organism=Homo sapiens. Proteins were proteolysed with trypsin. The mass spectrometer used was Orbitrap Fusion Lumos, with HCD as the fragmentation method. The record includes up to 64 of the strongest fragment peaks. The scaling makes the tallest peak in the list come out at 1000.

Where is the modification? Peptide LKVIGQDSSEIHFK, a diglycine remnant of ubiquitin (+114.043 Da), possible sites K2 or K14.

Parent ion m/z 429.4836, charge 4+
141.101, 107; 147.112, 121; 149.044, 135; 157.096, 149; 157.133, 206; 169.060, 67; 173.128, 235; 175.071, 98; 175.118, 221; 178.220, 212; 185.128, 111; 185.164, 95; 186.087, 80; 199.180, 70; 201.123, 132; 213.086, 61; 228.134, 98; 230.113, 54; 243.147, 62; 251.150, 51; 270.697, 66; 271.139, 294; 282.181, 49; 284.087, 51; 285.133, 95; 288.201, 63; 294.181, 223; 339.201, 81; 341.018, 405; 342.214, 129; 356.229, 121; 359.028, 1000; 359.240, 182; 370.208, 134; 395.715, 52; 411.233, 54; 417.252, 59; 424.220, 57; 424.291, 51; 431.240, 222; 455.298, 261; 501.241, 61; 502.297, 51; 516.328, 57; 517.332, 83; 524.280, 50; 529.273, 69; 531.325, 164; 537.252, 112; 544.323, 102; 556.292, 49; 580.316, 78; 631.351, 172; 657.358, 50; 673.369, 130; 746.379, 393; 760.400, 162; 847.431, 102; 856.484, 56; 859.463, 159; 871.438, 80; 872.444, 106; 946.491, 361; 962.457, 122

A fit to y_2 at 294.181, y_3 at 431.240 and b_3 at 455.298 is obtained with K2 and not with K14. Assigned site K2: LK(gg)VIGQDSSEIHFK.

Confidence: near certain, 99%
Peak identities: 147.112 (y_1); 294.181 (y_2); 339.201 (b_2-NH3); 356.229 (b_2); 424.220 (y_7(2+)); 431.240 (y_3); 455.298 (b_3); 537.252 (y_9-NH3(2+)); 544.323 (y_4); 673.369 (y_5); 760.400 (y_6); 847.431 (y_7); 962.457 (y_8)